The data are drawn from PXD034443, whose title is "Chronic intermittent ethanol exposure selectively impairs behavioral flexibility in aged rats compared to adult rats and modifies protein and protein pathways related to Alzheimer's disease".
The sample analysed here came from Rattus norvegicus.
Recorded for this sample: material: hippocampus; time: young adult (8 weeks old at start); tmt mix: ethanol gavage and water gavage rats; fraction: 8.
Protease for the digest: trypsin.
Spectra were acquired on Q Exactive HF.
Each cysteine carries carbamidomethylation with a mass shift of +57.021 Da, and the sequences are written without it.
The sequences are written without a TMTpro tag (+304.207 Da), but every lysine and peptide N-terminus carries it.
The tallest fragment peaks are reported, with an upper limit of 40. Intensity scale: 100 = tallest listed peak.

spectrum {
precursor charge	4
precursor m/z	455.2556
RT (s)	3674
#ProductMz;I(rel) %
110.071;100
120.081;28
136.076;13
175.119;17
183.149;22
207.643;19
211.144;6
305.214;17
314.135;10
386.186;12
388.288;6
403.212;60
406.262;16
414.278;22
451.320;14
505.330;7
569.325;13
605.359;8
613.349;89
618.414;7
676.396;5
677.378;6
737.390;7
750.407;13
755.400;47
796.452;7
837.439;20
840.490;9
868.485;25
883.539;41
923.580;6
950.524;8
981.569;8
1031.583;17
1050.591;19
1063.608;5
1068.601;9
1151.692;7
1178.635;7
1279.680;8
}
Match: HPTDLLSHPLPMR (prob. 0.99)
Molecular formula: C75[13C]7H133N21[15N]2O21S
Intensity explained: 71%
Protein: Protein bassoon (Bsn, O88778)
Protein positions: 2040-2052
Organism: Rattus norvegicus
Stretches of unproven order: H1-P2, P9-L10, P11-M12
Peak labels:
| m/z | ion |
|---|---|
| 175.119 | y1+ |
| 403.212 | y3+ |
| 613.349 | y5+ |
| 750.407 | y6+ |
| 837.439 | y7+ |
| 950.524 | y8+ |
| 1063.608 | y9+ |
| 1178.635 | y10+ |
| 1279.680 | y11+ |
| 755.400 | b4+ |
| 868.485 | b5+ |
| 981.569 | b6+ |
| 1068.601 | b7+ |
| 386.186 | y3-NH3+ |
| 737.390 | b4-H2O+ |
| 1050.591 | b7-H2O+ |
| 414.278 | a1+ |
| 840.490 | a5+ |
| 183.149 | internal-PL-CO |
| 211.144 | internal-PL |
| 314.135 | internal-PTD |
| 110.071 | immonium H |
| 305.214 | whole tag |